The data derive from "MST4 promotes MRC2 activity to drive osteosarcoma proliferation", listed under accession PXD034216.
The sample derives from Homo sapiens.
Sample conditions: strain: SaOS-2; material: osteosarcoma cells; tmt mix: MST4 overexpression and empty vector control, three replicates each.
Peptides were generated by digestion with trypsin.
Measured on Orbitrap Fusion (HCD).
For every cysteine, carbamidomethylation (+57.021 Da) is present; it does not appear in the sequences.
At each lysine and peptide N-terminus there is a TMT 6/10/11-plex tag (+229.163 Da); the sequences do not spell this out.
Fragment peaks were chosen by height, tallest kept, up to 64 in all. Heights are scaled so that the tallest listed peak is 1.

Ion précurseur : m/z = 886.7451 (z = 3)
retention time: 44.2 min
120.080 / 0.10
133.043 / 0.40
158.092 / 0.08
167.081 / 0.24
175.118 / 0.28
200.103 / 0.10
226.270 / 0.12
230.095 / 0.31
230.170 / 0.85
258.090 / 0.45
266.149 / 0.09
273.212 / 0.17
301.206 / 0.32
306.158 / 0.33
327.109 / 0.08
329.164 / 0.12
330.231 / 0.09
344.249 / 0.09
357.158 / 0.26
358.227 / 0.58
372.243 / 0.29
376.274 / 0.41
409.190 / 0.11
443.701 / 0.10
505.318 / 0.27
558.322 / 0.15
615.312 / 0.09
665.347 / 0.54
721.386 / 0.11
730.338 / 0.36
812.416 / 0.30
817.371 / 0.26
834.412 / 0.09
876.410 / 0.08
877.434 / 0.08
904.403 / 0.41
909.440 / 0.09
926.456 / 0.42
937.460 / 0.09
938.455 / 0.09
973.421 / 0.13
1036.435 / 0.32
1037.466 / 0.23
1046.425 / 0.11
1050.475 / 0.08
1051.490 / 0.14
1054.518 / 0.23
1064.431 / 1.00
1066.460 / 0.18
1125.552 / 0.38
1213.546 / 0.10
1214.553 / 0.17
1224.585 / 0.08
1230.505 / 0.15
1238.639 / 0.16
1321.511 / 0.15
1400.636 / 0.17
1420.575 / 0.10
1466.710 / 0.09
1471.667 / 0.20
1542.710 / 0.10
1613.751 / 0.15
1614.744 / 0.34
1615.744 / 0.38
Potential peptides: {"QPCDSSCPCVIAQNFCEK": "99%"}
Mods: only the fixed ones
Formula: C104[13C]8H178N28[15N]2O36S4
Monoisotopic mass: 2657.2112 Da
Bonds covered: 15 of 17
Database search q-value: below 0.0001
From protein: Histone-lysine N-methyltransferase EZH2 (EZH2, Q15910)
Position in protein: 528-545
Taxon: Homo sapiens
Observed mass: 2657.213 Da
Residues whose order the peaks leave open: P2-C3, P8-C9
Peak annotations:
| m/z | ion |
|---|---|
| 1064.431 | b7 |
| 230.170 | intact tag |
| 358.227 | b1 |
| 665.347 | y3 |
| 258.090 | internal-PC |
| 926.456 | y5 |
| 376.274 | y1 |
| 904.403 | b6 |
| 133.043 | Imm-C(cam) |
| 1125.552 | y7 |
| 730.338 | b4 |
| 1036.435 | a7 |
| 230.095 | internal-PC-CO |
| 812.416 | y4 |
| 505.318 | y2 |
| 357.158 | internal-PCV |
| 817.371 | b5 |
| 1054.518 | y6 |
| 1238.639 | y8 |
| 1321.511 | b9 |
| 1046.425 | b7-H2O |
| 200.103 | internal-AQ |
| 120.080 | Imm-F |
| 1420.575 | b10 |
| 615.312 | b3 |
| 330.231 | a1 |
| 909.440 | y5-NH3 |
| 876.410 | a6 |